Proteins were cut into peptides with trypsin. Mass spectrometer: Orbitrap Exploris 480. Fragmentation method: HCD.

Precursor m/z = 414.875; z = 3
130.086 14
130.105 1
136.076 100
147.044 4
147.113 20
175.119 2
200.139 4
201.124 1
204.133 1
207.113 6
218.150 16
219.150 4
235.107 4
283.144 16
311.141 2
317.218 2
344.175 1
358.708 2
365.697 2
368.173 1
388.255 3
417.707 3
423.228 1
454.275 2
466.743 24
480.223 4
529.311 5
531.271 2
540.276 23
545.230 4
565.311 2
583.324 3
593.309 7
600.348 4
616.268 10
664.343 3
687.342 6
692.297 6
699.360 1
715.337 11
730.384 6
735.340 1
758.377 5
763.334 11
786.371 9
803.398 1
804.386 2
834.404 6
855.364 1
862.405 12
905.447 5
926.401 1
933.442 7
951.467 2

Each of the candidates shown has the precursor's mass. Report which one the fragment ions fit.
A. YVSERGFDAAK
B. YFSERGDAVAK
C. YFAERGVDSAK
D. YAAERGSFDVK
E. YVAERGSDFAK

Choice B, YFSERGDAVAK. Matched b and y ions: 3 for A, 11 for B, 5 for C, 5 for D and 3 for E.

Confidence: 0.99
Explained peaks: 147.113 [y1]; 218.150 [y2]; 317.218 [y3]; 388.255 [y4]; 358.708 [y7 2+]; 423.228 [y8 2+]; 466.743 [y9 2+]; 540.276 [y10 2+]; 311.141 [b2]; 855.364 [b7]; 926.401 [b8]; 130.086 [y1-NH3]; 200.139 [y2-H2O]; 201.124 [y2-NH3]; 531.271 [y10-H2O 2+]; 283.144 [a2]; 207.113 [internal FS-CO]; 235.107 [internal FS]; 136.076 [imm. Y]